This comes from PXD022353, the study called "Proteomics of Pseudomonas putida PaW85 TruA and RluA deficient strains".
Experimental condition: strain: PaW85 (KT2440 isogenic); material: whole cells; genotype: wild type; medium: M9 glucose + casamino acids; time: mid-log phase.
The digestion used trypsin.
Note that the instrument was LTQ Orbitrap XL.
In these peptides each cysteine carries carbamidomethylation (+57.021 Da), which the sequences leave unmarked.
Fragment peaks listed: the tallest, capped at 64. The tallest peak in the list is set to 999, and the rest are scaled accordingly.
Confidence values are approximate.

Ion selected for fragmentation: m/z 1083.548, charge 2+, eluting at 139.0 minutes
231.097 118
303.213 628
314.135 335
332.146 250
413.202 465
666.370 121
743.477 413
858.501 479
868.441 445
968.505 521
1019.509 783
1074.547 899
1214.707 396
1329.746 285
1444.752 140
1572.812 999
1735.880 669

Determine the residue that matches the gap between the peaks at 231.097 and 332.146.
A difference of 101.049 is observed; it matches threonine (T), residue mass 101.048.

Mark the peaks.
{"303.213": "y2+ +RK", "743.477": "y6+", "858.501": "y7+ +D", "1214.707": "y10+ +KLD", "1329.746": "y11+ +D", "1444.752": "y12+ +D", "1572.812": "y14+ +GA", "1735.880": "y15+ +Y", "868.441": "y15++", "968.505": "y17++ +TV", "231.097": "b2+ +TE", "332.146": "b3+ +T", "314.135": "b3-H2O+", "413.202": "b4-H2O+", "1074.547": "prec-H2O++"}

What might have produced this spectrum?
TETVYGADDKLDDVILDRK
Assignment confidence: 0.99
Alternative assignments: none

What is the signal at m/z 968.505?
The identity of the m/z 968.505 peak is y17++: the last 17 residues (TVYGADDKLDDVILDRK), charge 2+.